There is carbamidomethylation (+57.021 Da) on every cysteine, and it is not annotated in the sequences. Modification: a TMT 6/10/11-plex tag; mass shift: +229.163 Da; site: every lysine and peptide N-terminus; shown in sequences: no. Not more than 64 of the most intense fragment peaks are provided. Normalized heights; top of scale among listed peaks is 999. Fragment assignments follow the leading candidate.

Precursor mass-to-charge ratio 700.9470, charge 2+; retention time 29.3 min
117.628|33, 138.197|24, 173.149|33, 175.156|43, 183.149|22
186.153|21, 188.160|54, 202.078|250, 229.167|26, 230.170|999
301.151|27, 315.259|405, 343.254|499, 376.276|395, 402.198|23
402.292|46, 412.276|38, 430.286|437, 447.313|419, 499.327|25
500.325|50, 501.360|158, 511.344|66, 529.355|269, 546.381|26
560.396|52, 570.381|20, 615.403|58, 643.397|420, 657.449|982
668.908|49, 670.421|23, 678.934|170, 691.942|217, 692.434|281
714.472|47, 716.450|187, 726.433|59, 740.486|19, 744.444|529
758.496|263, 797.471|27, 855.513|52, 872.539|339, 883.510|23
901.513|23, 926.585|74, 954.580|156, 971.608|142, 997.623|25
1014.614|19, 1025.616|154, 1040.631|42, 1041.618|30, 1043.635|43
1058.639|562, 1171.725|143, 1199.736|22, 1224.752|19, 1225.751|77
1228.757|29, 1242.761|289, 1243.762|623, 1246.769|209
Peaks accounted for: 376.276: y1+, 447.313: y2+, 560.396: y3+, 657.449: y4+, 758.496: y5+, 872.539: y6+, 971.608: y7+, 1058.639: y8+, 343.254: b1+, 430.286: b2+, 529.355: b3+, 643.397: b4+, 744.444: b5+, 954.580: b7+, 1025.616: b8+, 740.486: y5-H2O+, 855.513: y6-NH3+, 1040.631: y8-H2O+, 1041.618: y8-NH3+, 412.276: b2-H2O+, 511.344: b3-H2O+, 726.433: b5-H2O+, 315.259: a1+, 402.292: a2+, 501.360: a3+, 615.403: a4+, 716.450: a5+, 926.585: a7+, 997.623: a8+, 691.942: parent-H2O++, 692.434: parent-NH3++, 301.151: SVN internal, 402.198: SVNT internal, 230.170: intact tag
What it could be:
1) ISVNTPIAK (99%)
Modifications: only the fixed ones | Calculated monoisotopic mass: 1399.8804 Da | Mass error: -0.7 ppm | Intensity explained: 77% | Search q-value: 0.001 | Measured neutral mass: 1399.879 Da

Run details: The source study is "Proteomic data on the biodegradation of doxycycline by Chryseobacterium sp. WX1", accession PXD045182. Species of origin: Chryseobacterium sp. P567. Sample conditions: strain: WX1; material: cells; time: 24 h; medium: doxycycline degradation medium. For digestion, trypsin was used. Recorded with HCD fragmentation (instrument: Orbitrap Exploris 480).